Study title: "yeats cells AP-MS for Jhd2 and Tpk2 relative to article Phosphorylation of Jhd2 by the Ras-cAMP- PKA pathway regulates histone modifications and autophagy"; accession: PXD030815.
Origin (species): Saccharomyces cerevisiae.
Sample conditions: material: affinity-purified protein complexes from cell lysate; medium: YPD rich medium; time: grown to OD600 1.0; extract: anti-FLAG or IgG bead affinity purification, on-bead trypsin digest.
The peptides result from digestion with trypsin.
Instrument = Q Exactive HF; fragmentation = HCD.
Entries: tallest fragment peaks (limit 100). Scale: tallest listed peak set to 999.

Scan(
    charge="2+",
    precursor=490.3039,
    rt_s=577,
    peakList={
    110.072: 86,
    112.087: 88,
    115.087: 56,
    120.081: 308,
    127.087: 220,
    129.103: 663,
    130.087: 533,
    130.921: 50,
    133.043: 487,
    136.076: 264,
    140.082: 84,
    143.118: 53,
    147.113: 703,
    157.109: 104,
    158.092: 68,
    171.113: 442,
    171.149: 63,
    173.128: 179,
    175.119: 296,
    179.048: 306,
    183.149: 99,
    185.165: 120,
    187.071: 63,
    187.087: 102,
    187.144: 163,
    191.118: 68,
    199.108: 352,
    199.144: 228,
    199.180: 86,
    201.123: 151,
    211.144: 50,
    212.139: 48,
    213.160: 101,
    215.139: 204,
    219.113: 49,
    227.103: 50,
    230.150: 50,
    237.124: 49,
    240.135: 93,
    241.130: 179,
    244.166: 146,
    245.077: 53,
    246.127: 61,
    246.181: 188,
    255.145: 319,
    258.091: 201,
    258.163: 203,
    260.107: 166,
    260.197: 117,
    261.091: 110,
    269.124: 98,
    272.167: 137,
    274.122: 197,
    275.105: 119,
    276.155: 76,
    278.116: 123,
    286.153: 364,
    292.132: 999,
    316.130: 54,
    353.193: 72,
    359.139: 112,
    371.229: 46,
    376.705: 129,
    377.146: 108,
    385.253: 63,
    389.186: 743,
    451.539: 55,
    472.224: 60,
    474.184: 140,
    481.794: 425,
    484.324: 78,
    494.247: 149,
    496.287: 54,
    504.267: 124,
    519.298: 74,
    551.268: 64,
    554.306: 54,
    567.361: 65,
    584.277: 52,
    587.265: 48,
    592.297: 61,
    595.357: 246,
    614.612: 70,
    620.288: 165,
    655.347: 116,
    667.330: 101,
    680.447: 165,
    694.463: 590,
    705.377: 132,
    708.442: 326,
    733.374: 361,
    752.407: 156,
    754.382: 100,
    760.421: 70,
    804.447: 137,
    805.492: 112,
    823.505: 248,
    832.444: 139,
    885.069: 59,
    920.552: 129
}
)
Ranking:
1. REPIVIPR | 99%
Formula: C44H78N14O11 | Monoisotopic mass: 978.5974 Da | Mass error: -4.3 ppm | Bonds covered: 6 of 7 | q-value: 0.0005 | Organism: Saccharomyces cerevisiae | Residues the ladder does not order: P3-I4
Peak labels: 112.087 Imm-R-NH3 | 157.109 y1-H2O | 158.092 y1-NH3 | 175.119 y1 | 240.135 b4-NH3++ | 255.145 y2-NH3 | 269.124 b2-NH3 | 286.153 b2 | 385.253 y3 | 481.794 prec-NH3++ | 484.324 y4 | 496.287 b4 | 567.361 a5 | 595.357 b5 | 680.447 a6 | 694.463 y6 | 708.442 b6 | 805.492 b7 | 823.505 y7